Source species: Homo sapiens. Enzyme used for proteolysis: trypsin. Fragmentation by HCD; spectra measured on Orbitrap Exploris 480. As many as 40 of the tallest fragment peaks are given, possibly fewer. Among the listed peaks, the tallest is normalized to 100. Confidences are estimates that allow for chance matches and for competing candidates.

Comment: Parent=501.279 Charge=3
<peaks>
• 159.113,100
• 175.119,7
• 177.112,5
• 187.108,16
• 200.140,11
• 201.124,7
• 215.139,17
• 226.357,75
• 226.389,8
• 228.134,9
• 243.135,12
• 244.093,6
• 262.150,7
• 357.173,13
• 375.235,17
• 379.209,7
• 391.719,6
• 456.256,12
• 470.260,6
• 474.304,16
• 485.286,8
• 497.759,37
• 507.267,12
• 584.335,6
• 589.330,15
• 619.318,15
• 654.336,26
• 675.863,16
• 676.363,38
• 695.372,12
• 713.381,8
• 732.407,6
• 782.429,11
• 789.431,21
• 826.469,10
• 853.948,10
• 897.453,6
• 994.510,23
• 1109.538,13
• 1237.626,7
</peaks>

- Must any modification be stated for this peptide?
  No, none.

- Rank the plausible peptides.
  QPLTATTLSDVLSR (confidence 99%)

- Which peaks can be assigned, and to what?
  175.119 is y1 | 262.150 is y2 | 375.235 is y3 | 474.304 is y4 | 589.330 is y5 | 676.363 is y6 | 713.381 is b7 | 826.469 is b8 | 695.372 is b7-H2O
Apparently also in the isolation window: SVLENLIKDPDKFQFGR, charge 4, m/z 502.27; its peaks: 187.108 is b2 | 379.209 is y3 | 507.267 is y4 | 654.336 is y5 | 782.429 is y6 | 897.453 is y7 | 994.510 is y8 | 1109.538 is y9 | 1237.626 is y10